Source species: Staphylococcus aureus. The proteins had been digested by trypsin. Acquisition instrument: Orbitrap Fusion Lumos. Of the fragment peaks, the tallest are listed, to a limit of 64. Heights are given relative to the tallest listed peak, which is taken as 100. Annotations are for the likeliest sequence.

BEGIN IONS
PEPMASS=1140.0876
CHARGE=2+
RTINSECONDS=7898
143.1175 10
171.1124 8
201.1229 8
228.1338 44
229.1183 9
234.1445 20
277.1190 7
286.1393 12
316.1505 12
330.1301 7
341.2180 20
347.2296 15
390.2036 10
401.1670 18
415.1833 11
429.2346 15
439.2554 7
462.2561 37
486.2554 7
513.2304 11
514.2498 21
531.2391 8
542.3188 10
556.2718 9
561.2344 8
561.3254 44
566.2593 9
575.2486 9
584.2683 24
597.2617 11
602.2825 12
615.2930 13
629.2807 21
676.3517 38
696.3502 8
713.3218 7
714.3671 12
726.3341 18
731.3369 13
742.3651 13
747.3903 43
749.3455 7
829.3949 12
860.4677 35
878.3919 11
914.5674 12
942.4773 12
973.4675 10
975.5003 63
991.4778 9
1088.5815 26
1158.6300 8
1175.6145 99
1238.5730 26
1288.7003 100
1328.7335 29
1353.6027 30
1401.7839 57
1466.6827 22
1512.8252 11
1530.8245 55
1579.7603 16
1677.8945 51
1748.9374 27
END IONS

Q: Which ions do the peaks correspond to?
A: 234.1445 y2, 347.2296 y3, 462.2561 y4, 561.3254 y5, 676.3517 y6, 747.3903 y7, 860.4677 y8, 975.5003 y9, 1088.5815 y10, 1175.6145 y11, 1288.7003 y12, 1401.7839 y13, 1530.8245 y14, 1677.8945 y15, 1748.9374 y16, 171.1124 b2, 286.1393 b3, 531.2391 b6, 602.2825 b7, 749.3455 b8, 878.3919 b9, 991.4778 b10, 1512.8252 y14-H2O, 513.2304 b6-H2O, 584.2683 b7-H2O, 731.3369 b8-H2O, 973.4675 b10-H2O, 143.1175 a2, 201.1229 internal-LS, 229.1183 internal-LD, 277.1190 internal-FE, 316.1505 internal-LDS, 330.1301 internal-DVD, 390.2036 internal-FEI, 401.1670 internal-ADVD, 415.1833 internal-DIAD, 429.2346 internal-LSID

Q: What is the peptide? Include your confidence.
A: GLDSGTAFEILSIDIADVDISK (99%)

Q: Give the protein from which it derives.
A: Flotillin-like protein FloA (floA, Q99TS3), residues 206 to 227.